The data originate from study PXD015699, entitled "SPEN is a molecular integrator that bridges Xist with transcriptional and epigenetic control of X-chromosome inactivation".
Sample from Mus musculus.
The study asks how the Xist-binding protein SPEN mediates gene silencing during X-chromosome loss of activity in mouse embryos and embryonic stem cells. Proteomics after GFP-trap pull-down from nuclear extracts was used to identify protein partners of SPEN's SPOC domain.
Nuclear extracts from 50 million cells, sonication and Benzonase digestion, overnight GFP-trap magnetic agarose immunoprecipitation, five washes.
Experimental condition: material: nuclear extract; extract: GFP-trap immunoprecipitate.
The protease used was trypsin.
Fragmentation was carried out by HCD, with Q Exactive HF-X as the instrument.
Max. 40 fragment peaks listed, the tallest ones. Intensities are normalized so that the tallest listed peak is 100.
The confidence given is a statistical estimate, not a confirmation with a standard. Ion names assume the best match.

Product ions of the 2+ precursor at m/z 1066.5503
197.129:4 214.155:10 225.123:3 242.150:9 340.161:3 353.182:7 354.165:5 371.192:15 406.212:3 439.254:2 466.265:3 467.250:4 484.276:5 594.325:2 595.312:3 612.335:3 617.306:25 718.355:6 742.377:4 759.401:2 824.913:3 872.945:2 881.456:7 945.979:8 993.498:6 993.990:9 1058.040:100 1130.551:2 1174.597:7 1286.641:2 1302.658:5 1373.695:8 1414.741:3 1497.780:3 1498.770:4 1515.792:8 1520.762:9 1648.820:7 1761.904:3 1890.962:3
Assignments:
- y3+, 406.21
- y5+, 617.31
- y6+, 718.36
- y10+, 1174.60
- y11+, 1302.66
- y12+, 1373.70
- y13+, 1520.76
- y14+, 1648.82
- y14++, 824.91
- y15+, 1761.90
- y15++, 881.46
- y16+, 1890.96
- y16++, 945.98
- b2+, 242.15
- b3+, 371.19
- b4+, 484.28
- b5+, 612.34
- b6+, 759.40
- b10+, 1130.55
- b11+, 1286.64
- b12+, 1414.74
- b13+, 1515.79
- b17++, 993.50
- y15-NH3++, 872.95
- b2-NH3+, 225.12
- b3-H2O+, 353.18
- b3-NH3+, 354.17
- b4-H2O+, 466.27
- b4-NH3+, 467.25
- b5-H2O+, 594.33
- b5-NH3+, 595.31
- b6-NH3+, 742.38
- b13-H2O+, 1497.78
- b13-NH3+, 1498.77
- a2+, 214.16
- p-NH3++, 1058.04
- internal-PNQ, 340.16
Peptide call: QIEIQFAQGDRKTPNQMK
Conf.: 99%
Modifications: none | Chemical formula: C91H150N28O29S | Calculated mass: 2131.0844 Da | Precursor mass error: +0.8 ppm | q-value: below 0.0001 | Species: Mus musculus | Measured neutral mass: 2131.086 Da